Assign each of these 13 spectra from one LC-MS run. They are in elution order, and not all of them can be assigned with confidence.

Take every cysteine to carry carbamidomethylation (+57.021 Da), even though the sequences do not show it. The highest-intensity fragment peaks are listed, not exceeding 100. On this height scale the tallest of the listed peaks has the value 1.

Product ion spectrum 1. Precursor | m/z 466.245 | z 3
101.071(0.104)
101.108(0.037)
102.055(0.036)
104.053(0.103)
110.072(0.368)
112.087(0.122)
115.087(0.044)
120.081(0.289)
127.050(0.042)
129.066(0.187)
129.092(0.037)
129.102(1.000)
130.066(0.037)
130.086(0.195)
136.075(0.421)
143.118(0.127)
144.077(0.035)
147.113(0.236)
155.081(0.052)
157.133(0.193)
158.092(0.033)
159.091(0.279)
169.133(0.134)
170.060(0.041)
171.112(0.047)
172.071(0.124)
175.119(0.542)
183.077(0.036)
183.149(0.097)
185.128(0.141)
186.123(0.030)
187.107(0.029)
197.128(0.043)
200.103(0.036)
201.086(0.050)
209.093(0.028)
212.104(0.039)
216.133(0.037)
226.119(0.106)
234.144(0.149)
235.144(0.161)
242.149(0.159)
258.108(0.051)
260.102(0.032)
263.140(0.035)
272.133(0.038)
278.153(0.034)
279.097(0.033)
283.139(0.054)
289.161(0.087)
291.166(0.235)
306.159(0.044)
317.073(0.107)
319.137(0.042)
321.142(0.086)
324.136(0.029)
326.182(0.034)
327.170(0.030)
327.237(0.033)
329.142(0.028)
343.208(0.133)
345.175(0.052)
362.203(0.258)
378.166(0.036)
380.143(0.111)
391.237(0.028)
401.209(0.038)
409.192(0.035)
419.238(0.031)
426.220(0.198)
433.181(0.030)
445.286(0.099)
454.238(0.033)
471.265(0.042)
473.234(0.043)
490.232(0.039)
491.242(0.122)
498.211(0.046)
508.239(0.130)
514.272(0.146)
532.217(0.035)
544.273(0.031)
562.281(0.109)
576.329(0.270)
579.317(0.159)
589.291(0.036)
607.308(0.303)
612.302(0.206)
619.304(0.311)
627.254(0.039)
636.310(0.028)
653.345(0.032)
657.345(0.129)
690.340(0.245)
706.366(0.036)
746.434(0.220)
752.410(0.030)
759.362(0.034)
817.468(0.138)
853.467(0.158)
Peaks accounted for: a1 at 101.108; imm(E) at 102.055; y1-18 at 129.102; y1-17 at 130.086; imm(Y) at 136.075; y1 at 147.113; internal AGA at 200.103; y2-18 at 216.133; y2 at 234.144; internal GAE at 258.108; y3 at 291.166; internal AGAE at 329.142; b3 at 345.175; y4 at 362.203; internal DYV at 378.166; internal TDY at 380.143; y5-18 at 473.234; b4-18 at 490.232; y5 at 491.242; b4 at 508.239; y6-18 at 544.273; y6 at 562.281; b5-18 at 589.291; b5 at 607.308; y7 at 619.304; y8 at 690.340
Match: KTDYVVAGAEAGSK picked at isotope +1
Match confidence: very strong
Could also be: nothing close
Chemical formula: C60H98N16O22; Backbone bonds with an ion: 11 of 13; Precursor neutral mass: 1395.713 Da (M+1 peak)

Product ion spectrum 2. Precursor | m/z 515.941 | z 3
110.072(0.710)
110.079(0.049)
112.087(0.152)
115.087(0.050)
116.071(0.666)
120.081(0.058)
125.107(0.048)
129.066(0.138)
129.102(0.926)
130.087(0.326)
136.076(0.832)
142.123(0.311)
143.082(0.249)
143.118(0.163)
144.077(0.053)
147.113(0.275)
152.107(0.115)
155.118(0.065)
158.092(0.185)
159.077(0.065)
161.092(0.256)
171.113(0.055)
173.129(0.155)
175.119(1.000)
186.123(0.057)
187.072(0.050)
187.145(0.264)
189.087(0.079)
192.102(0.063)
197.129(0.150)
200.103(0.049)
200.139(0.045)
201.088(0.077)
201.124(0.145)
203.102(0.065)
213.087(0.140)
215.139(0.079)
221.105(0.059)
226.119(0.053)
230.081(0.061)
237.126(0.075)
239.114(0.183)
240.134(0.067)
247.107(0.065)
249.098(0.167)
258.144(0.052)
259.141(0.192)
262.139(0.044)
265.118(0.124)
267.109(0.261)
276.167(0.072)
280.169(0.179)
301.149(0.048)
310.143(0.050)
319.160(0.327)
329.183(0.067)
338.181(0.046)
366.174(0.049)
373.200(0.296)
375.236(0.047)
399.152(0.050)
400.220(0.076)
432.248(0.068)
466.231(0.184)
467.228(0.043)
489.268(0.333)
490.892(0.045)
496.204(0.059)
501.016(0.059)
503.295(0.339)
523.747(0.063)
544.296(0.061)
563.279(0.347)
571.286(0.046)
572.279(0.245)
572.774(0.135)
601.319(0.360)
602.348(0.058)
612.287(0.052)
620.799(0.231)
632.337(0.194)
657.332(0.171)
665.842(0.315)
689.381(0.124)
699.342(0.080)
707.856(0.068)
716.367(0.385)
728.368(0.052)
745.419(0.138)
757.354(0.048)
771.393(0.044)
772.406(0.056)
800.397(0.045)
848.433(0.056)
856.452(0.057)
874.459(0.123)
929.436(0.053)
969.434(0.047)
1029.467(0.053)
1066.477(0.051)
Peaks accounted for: imm(R-17) at 112.087; y1-17 at 158.092; y1 at 175.119; a2 at 187.145; b2-18 at 197.129; b2 at 215.139; y2-17 at 259.141; y2 at 276.167; internal GAVT at 329.183; y3 at 375.236; y5 at 503.295; y10(2+) at 544.296; y11(2+) at 601.319; y6 at 632.337; y12-17(2+) at 657.332; y12(2+) at 665.842; y13-17(2+) at 707.856; y13(2+) at 716.367; y7 at 745.419; b7 at 800.397; y8-18 at 856.452; y8 at 874.459
Match: LTENGRELEGAVTR picked at isotope +1
Match confidence: very strong
Could also be: nothing close
Chemical formula: C63H109N21O24; Backbone bonds with an ion: 11 of 13; Precursor neutral mass: 1544.801 Da (M+1 peak)

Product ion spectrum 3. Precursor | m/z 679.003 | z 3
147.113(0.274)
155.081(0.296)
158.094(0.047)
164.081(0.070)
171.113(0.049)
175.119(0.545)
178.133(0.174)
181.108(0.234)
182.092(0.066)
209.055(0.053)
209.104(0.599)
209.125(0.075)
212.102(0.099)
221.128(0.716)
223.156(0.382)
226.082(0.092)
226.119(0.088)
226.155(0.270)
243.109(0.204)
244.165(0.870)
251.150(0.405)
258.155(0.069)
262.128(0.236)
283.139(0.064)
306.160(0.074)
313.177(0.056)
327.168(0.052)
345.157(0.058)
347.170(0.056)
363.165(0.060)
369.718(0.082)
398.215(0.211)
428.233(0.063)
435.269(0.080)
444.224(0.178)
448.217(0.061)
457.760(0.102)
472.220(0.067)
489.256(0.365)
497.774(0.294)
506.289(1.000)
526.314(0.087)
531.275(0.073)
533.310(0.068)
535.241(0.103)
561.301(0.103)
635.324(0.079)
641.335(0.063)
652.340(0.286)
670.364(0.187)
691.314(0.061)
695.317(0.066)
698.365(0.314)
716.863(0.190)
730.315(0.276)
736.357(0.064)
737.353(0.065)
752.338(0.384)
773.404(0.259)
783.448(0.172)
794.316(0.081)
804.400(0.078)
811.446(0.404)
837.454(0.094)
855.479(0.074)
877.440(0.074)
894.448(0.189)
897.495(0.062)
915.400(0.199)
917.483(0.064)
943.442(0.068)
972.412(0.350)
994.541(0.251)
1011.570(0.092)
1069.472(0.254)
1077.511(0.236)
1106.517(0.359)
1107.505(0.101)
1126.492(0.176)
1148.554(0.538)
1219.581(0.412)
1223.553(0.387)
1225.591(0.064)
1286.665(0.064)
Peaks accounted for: y1 at 147.113; b2 at 171.113; internal GPG at 212.102; y2-18 at 226.155; y2 at 244.165; internal FLH at 398.215; internal GDKF at 448.217; internal PGPGY at 472.220; internal KFLH at 526.314; a5 at 533.310; y10(2+) at 535.241; b5 at 561.301; y6 at 695.317; y14(2+) at 737.353; y7 at 752.338; a7 at 783.448; b7 at 811.446; y8 at 915.400; y9 at 972.412; y10 at 1069.472; y11 at 1126.492; y12 at 1223.553
Match: IGDKFLHPGPGYGGSCFPK picked at isotope +1
Match confidence: very strong
Could also be: nothing close
Chemical formula: C94H136N24O25S; Backbone bonds with an ion: 11 of 18; Precursor neutral mass: 2033.987 Da (M+1 peak)

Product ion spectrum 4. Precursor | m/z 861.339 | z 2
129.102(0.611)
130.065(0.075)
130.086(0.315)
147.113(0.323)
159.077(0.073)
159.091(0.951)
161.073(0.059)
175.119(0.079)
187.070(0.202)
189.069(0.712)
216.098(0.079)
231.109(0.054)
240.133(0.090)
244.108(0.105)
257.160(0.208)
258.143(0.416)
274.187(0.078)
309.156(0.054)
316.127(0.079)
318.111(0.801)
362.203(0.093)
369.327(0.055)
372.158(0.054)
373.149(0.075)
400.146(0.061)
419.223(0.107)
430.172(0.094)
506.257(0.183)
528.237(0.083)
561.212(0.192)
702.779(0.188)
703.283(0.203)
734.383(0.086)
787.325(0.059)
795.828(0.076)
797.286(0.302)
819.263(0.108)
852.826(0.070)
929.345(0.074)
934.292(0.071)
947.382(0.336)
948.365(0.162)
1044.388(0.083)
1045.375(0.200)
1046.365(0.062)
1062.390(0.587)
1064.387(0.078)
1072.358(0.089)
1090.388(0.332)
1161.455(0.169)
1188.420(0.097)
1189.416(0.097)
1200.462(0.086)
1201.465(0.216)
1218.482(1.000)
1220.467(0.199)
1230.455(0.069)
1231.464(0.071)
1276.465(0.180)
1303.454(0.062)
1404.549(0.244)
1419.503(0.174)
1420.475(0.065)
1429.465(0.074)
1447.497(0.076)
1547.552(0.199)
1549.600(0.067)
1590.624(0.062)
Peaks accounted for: y1-18 at 129.102; y1-17 at 130.086; y1 at 147.113; internal GE-28 at 159.077; imm(W) at 159.091; a2 at 161.073; internal GE at 187.070; b2 at 189.069; internal SQ at 216.098; internal WG at 244.108; y2-18 at 257.160; y2-17 at 258.143; internal EW at 316.127; b3 at 318.111; y3 at 362.203; internal GEW at 373.149; y4 at 419.223; internal GEWG at 430.172; y5 at 506.257; b5 at 561.212; y12(2+) at 702.779; y12(2+) isotope at 703.283; b7 at 797.286; p-17(2+) at 852.826; y9-18 at 1044.388; y9-17 at 1045.375; y9 at 1062.390; y10 at 1161.455; y11-18 at 1200.462; y11-17 at 1201.465; y11 at 1218.482; b11 at 1303.454; y12 at 1404.549; a13 at 1419.503; b13 at 1447.497; y14 at 1590.624
Match: MGEWGVDCCVSGSQK with a sodium ion in place of a proton (+21.982 Da); the site is not settled
Match confidence: strong
Could also be: nothing close
Precursor neutral mass: 1720.663 Da

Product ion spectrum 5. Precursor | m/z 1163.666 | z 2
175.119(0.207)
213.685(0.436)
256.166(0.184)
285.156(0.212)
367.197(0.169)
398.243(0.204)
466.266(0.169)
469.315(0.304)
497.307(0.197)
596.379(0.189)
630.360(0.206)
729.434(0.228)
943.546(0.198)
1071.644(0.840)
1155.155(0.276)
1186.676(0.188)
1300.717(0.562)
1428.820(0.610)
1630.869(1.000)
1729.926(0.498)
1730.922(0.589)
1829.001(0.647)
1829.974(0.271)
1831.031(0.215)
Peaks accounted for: y1 at 175.119; internal GVV at 256.166; internal QGV at 285.156; b4 at 398.243; a5 at 469.315; b5 at 497.307; b6 at 596.379; y5 at 630.360; y6 at 729.434; y8 at 943.546; y9 at 1071.644; y10 at 1186.676; y11 at 1300.717; y12 at 1428.820; y14 at 1630.869; y15 at 1729.926; y15 isotope at 1730.922; y16 at 1829.001
Match: VLQGVVVSDKNDKTIVVQVER picked at isotope +1
Match confidence: very strong
Could also be: nothing close
Chemical formula: C101H177N29O33; Backbone bonds with an ion: 12 of 20; Precursor neutral mass: 2325.317 Da (M+1 peak)

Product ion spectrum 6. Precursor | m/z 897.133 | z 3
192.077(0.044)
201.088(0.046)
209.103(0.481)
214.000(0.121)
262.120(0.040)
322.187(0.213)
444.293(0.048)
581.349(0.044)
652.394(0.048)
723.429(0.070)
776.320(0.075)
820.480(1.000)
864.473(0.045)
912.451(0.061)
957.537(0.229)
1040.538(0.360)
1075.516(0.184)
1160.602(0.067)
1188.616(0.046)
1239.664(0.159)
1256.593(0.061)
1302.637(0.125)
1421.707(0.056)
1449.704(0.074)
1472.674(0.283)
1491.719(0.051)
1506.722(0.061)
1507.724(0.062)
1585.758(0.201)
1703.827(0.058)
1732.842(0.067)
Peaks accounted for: b2 at 201.088; internal AH at 209.103; internal NF at 262.120; y4 at 444.293; y5 at 581.349; y6 at 652.394; y7 at 723.429; y8 at 820.480; y16(2+) at 864.473; y9 at 957.537; b9 at 1075.516; a10 at 1160.602; b10 at 1188.616; y12 at 1239.664; b11 at 1302.637; b12 at 1449.704; b13 at 1506.722; b13 isotope at 1507.724; b14-18 at 1585.758
Match: AETEIRNFNINFGPQHPAAHGVLR picked at isotope +1
Match confidence: very strong
Could also be: nothing close
Chemical formula: C119H182N38O34; Backbone bonds with an ion: 13 of 23; Precursor neutral mass: 2688.377 Da (M+1 peak)

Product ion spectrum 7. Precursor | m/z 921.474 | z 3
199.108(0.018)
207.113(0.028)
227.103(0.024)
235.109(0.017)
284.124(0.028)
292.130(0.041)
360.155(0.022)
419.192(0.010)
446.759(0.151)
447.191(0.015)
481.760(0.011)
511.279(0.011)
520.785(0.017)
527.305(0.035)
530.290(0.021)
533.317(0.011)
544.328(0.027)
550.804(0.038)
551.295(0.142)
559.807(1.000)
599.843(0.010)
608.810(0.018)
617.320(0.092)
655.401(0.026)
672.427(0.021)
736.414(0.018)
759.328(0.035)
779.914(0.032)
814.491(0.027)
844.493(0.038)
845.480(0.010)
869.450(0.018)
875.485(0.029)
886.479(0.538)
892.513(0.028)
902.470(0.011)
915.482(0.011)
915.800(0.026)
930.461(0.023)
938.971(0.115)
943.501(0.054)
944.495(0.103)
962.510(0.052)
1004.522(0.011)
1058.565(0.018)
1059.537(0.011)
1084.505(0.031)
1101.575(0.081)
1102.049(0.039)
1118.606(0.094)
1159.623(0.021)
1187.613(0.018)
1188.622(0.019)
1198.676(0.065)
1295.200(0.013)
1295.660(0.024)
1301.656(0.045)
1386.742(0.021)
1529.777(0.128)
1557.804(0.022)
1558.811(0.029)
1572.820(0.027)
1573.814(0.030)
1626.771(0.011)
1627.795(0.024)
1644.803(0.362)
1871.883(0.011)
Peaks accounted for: none made
Match: unknown
Precursor neutral mass: 2761.400 Da

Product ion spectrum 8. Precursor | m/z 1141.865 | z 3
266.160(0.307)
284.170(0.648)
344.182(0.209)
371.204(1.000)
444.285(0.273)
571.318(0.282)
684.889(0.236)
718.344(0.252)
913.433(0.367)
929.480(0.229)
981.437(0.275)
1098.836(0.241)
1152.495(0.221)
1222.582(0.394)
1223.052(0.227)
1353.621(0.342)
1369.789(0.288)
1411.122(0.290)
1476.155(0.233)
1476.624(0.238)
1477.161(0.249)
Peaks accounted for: y2-18 at 266.160; y2 at 284.170; internal TEI at 344.182; y3 at 371.204; y5 at 571.318; b6 at 718.344; y8 at 929.480; y28(3+) at 1098.836; y25(2+) at 1476.155; b25(2+) at 1477.161
Match: KTEIMDFEGDVDDEDLIQREDCVVTVSHK picked at isotope +1
Match confidence: strong
Could also be: nothing close
Chemical formula: C143H228N38O55S2; Backbone bonds with an ion: 8 of 28; Precursor neutral mass: 3422.573 Da (M+1 peak)

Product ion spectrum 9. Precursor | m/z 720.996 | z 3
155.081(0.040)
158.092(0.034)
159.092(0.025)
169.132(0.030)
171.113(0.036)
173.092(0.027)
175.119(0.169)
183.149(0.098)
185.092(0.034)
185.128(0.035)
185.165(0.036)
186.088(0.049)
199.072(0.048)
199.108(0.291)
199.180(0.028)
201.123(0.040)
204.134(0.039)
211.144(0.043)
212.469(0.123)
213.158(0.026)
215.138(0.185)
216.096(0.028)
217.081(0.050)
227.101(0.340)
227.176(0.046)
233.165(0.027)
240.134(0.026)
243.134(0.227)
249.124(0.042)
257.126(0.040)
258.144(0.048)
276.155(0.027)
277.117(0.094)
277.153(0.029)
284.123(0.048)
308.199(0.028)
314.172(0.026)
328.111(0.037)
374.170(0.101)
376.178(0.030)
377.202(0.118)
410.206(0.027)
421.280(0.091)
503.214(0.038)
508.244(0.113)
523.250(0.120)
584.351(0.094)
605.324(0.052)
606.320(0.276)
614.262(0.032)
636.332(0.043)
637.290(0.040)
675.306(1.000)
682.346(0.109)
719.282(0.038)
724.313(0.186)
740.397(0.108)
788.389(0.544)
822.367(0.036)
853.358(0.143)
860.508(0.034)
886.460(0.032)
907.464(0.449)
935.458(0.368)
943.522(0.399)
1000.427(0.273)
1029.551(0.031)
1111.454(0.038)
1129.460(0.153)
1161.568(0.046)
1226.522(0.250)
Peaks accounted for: none made
Match: not identified
Precursor neutral mass: 2159.966 Da

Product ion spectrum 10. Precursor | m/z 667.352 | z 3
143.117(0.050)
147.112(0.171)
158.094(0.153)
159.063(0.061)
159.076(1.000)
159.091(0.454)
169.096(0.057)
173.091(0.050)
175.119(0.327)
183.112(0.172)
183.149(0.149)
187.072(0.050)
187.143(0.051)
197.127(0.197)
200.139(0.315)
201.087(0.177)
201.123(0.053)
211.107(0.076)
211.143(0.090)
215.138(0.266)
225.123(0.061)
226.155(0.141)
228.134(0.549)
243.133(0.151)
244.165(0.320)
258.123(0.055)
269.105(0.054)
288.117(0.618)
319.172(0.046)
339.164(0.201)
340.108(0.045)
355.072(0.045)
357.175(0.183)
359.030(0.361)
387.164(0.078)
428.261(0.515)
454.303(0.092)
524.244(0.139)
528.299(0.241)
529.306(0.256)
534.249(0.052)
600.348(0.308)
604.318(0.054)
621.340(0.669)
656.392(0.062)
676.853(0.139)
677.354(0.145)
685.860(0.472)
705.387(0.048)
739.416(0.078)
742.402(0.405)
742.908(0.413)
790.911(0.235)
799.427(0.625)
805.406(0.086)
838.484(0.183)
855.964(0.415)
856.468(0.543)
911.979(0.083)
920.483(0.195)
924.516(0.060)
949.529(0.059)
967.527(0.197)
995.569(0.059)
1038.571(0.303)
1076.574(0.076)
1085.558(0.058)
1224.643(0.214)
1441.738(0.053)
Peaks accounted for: y1-17 at 158.094; b2 at 159.076; imm(W) at 159.091; internal AP at 169.096; internal AE-28 at 173.091; y1 at 175.119; internal IS-18 at 183.112; internal PI-28 at 183.149; internal LN-28 at 200.139; internal AE at 201.087; internal IS at 201.123; internal PI at 211.143; internal EL-28 at 215.138; internal EL-18 at 225.123; internal LN at 228.134; internal EL at 243.133; internal WA at 258.123; b3 at 288.117; y3 at 319.172; internal ELN-18 at 339.164; internal ELN at 357.175; internal EWA at 387.164; y8(2+) at 428.261; y10(2+) at 528.299; y5 at 529.306; y6 at 600.348; y11(2+) at 621.340; y12-18(2+) at 676.853; y12-17(2+) at 677.354; y12(2+) at 685.860; y7-17 at 739.416; y13(2+) at 742.402; y13(2+) isotope at 742.908; y14-17(2+) at 790.911; y14(2+) at 799.427; y8-17 at 838.484; y15(2+) at 855.964; y15(2+) isotope at 856.468; y16-17(2+) at 911.979; y16(2+) at 920.483; y9-17 at 967.527; y10-17 at 1038.571; y11-17 at 1224.643
Match: SAELNLEWAEVRAPISGR picked at isotope +2
Match confidence: very strong
Could also be: nothing close
Chemical formula: C87H140N26O28; Backbone bonds with an ion: 12 of 17; Precursor neutral mass: 1999.034 Da (M+2 peak)

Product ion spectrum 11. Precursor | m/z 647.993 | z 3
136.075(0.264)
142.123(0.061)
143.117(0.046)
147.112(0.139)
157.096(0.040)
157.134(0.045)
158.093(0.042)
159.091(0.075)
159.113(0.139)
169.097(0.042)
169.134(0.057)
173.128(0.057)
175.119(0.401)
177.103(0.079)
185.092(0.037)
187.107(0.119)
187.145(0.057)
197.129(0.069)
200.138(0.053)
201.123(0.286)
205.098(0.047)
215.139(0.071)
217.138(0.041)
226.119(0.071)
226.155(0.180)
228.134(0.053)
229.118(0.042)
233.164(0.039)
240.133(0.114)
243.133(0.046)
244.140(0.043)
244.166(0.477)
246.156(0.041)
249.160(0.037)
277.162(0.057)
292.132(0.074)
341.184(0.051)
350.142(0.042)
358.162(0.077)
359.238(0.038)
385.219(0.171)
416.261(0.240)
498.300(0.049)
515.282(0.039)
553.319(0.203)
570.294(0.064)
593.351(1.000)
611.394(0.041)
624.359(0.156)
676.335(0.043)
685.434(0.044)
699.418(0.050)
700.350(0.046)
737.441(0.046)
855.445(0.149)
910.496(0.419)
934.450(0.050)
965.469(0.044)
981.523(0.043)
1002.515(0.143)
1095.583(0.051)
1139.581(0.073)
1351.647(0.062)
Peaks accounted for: a2 at 159.113; b2-18 at 169.097; b2 at 187.107; b3-18 at 226.119; y2 at 246.156; internal SGF at 292.132; y9(2+) at 570.294; y5 at 593.351; y11(2+) at 676.335; y7 at 855.445; y8 at 1002.515; y9 at 1139.581; y11 at 1351.647
Match: VSGFLSPDHFFDPLHGR(me)
Match confidence: very weak
Could also be: nothing close
Precursor neutral mass: 1940.957 Da

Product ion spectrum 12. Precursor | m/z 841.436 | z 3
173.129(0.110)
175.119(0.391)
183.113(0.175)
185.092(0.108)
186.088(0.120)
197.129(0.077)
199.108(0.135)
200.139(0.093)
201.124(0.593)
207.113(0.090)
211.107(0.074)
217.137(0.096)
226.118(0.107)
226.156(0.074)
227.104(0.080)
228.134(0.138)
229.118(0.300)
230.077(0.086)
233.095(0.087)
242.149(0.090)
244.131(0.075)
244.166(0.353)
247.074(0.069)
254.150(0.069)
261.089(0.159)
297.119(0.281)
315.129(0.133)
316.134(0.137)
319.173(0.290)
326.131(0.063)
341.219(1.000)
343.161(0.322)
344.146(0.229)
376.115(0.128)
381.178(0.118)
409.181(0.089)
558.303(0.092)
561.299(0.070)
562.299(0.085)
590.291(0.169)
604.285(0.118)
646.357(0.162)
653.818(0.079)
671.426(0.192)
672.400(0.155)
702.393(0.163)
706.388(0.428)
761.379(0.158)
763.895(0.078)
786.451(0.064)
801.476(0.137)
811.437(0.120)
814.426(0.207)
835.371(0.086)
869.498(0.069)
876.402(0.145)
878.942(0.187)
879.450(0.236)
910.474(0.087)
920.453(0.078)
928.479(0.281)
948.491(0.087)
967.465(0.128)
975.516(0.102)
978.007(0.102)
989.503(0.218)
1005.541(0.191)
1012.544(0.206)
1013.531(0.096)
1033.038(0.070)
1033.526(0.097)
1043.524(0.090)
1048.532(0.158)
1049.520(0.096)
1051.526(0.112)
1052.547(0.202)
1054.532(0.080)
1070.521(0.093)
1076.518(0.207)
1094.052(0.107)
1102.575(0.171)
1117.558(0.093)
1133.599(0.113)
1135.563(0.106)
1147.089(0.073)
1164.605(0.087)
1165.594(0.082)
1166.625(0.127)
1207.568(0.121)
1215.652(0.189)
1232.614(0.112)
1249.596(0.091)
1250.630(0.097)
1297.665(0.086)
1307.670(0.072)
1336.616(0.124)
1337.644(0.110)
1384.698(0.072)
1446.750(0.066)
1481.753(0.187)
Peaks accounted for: y1 at 175.119; a2 at 201.124; b2-18 at 211.107; b2 at 229.118; y3 at 319.173; b3-18 at 326.131; internal DVQ at 343.161; b3 at 344.146; b10(2+) at 604.285; y6 at 646.357; b11(2+) at 653.818; y7 at 761.379; y8 at 876.402; y17(2+) at 975.516; y9 at 989.503; y18(2+) at 1033.038; b9 at 1070.521; y10 at 1102.575; y20(2+) at 1147.089; b21-17(2+) at 1165.594; b10 at 1207.568; y11 at 1215.652
Match: DLDLDVQN(deam)RHVILIDDVLDSGR picked at isotope +1
Match confidence: moderate
Could also be: DLDLDVQ(deam)NRHVILIDDVLDSGR picked at isotope +1 - very weak
Precursor neutral mass: 2521.286 Da (M+1 peak)

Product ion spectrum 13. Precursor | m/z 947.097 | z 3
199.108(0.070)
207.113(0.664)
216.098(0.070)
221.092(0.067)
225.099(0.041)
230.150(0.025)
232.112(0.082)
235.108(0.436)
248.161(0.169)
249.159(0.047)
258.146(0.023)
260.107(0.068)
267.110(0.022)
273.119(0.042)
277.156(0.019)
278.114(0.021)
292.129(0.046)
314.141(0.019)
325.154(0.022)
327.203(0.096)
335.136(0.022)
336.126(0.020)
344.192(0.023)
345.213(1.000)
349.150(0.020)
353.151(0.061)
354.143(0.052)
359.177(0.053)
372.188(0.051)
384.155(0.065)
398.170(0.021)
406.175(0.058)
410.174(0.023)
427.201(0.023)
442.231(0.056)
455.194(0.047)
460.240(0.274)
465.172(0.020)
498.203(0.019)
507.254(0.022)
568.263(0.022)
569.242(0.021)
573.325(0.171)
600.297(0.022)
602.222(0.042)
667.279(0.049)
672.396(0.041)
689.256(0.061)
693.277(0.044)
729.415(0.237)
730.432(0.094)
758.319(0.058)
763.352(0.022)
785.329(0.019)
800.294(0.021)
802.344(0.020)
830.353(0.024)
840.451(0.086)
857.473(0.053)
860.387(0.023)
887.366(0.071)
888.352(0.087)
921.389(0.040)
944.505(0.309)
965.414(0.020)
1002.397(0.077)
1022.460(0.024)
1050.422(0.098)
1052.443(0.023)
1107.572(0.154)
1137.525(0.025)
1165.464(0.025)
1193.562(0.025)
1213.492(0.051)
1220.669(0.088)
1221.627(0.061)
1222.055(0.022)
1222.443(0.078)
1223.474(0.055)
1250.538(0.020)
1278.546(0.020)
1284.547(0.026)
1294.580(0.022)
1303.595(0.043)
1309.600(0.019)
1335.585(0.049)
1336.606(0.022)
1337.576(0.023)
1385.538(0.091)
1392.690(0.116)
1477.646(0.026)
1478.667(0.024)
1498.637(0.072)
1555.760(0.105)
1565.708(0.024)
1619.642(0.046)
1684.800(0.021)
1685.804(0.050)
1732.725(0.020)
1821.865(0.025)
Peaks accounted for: none made
Match: not identified
Precursor neutral mass: 2838.269 Da

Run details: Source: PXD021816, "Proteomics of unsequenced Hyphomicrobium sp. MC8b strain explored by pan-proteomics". The specimen is from Hyphomicrobium sp. MC8b. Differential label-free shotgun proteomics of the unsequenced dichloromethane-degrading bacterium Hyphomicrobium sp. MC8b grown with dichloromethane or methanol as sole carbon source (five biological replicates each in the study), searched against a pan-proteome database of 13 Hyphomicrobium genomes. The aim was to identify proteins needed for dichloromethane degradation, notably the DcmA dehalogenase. Sample conditions: strain: MC8b; material: cells; medium: mineral minimal medium; time: exponential phase; genome: PRJEB40967. Digestion: trypsin. Source instrument: Q Exactive HF.